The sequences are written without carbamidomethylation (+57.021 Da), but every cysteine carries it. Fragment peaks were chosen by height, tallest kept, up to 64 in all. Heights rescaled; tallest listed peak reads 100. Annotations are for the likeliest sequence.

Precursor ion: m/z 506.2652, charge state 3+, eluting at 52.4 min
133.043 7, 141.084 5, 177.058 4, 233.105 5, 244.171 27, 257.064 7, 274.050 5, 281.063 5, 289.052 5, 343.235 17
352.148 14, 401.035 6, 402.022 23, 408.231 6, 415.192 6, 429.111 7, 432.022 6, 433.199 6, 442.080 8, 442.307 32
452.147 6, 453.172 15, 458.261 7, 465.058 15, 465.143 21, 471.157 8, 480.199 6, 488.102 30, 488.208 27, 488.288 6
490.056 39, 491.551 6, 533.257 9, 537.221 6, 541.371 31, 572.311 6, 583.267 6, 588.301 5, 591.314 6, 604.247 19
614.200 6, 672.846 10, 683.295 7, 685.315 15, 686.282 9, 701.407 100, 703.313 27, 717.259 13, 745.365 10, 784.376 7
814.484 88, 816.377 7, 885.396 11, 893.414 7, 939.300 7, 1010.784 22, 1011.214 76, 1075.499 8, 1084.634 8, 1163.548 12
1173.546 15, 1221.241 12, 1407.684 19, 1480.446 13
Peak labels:
| m/z | ion |
|---|---|
| 133.043 | imm. C(cam) |
| 244.171 | y2 |
| 343.235 | y3 |
| 442.307 | y4 |
| 541.371 | y5 |
| 604.247 | b6 |
| 672.846 | y12^2+ |
| 685.315 | b7-H2O |
| 686.282 | b7-NH3 |
| 701.407 | y6 |
| 703.313 | b7 |
| 814.484 | y7 |
| 816.377 | b8 |
| 1075.499 | b10 |
| 1084.634 | y10 |
Call: ATMENGVLCVVVPK, 99%
Elemental formula: C65H113N17O20S2
Monoisotopic mass: 1515.7789 Da
Error: -3.4 ppm
Intensity explained: 41%
Bonds covered: 9 of 13
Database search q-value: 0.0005
Precursor neutral mass: 1515.774 Da
Order taken from the database: A1-T2, M3-E4, N5-G6, P13-K14

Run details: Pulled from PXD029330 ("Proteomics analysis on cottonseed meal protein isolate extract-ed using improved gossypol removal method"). This one is from Gossypium hirsutum. Sample details: material: cottonseed meal protein isolate; treatment: gossypol removal (phosphoric acid in ethanol). The protease used was trypsin. The instrument used was TripleTOF 6600.